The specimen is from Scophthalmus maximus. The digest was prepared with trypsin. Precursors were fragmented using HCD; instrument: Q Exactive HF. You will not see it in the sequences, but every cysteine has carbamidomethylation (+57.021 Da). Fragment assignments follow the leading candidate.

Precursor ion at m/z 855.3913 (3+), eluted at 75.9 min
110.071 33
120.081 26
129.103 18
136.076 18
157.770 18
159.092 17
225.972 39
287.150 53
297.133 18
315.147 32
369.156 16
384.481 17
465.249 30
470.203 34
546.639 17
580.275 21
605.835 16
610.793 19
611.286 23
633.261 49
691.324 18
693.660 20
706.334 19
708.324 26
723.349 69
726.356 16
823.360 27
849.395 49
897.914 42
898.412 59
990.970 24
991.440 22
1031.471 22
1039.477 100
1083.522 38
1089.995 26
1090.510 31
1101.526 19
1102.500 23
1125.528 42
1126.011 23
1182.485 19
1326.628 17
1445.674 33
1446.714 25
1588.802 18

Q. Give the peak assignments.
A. y4 465.249, y5 +N[+0.9840] 580.275, y6 +Q 708.324, y7 +D 823.360, y9 +FL 1083.522, y10^2+ +H 610.793, y12 +PQ 1445.674, y12^2+ 723.349, y15^2+ +SFD 897.914, y17^2+ +PW 1039.477, y18^2+ +T 1089.995, y19^2+ +A 1125.528, b2 +QW 315.147, y1-18 129.103, b2-18 297.133, b3-17 369.156, b4-17 470.203, a2 287.150, precursor-18^3+ 849.395, imm(H) 110.071, imm(F) 120.081, imm(W) 159.092, y15^2+ isotope 898.412

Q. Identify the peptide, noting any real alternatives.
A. QWATPWSFDPQHFLDQN[+0.9840]GNFK
Confidence in the match: 98%
Next best: -

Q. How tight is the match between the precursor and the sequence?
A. m/z (calc) = 855.3925; error = -1.4 ppm.

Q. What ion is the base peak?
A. m/z 1039.477 is due to y17^2+, that is, the last 17 residues (PWSFDPQHFLDQNGNFK), charge 2+.

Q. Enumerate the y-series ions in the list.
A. y4, y5, y6, y7, y9, y10, y12, y15, y17, y18 and y19.